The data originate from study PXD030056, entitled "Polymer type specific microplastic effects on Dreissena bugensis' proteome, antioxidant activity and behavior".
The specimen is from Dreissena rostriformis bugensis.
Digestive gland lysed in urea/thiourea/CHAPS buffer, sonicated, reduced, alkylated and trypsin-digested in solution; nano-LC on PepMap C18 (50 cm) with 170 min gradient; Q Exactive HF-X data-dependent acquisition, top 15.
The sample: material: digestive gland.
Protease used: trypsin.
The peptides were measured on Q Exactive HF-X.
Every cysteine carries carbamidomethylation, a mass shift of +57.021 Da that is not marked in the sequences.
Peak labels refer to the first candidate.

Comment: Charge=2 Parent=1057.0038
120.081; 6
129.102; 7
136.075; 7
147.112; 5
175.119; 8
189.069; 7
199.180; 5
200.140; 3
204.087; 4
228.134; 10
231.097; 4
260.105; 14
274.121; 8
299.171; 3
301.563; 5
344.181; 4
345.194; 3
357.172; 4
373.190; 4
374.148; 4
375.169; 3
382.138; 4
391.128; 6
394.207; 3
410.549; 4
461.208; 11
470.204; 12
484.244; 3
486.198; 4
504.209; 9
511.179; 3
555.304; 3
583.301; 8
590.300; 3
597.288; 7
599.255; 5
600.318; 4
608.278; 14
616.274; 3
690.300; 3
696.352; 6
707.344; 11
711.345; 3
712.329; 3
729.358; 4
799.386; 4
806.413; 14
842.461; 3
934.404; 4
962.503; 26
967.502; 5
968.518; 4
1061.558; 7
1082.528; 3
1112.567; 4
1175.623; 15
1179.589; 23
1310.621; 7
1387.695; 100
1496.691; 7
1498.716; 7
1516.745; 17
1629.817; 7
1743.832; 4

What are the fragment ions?
147.112	y1
597.288	y5
696.352	y6
967.502	y9
1082.528	y10
1179.589	y11
590.300	y11++
1310.621	y12
1496.691	y13
274.121	b2
375.169	b3
504.209	b4
934.404	b7
1516.745	b13
129.102	y1-H2O
486.198	b4-H2O
1498.716	b13-H2O
344.181	internal-TEI
391.128	internal-CTE
136.075	immonium Y

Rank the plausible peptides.
LCTEIWMPDTGLVTDAYK
Probability: 0.99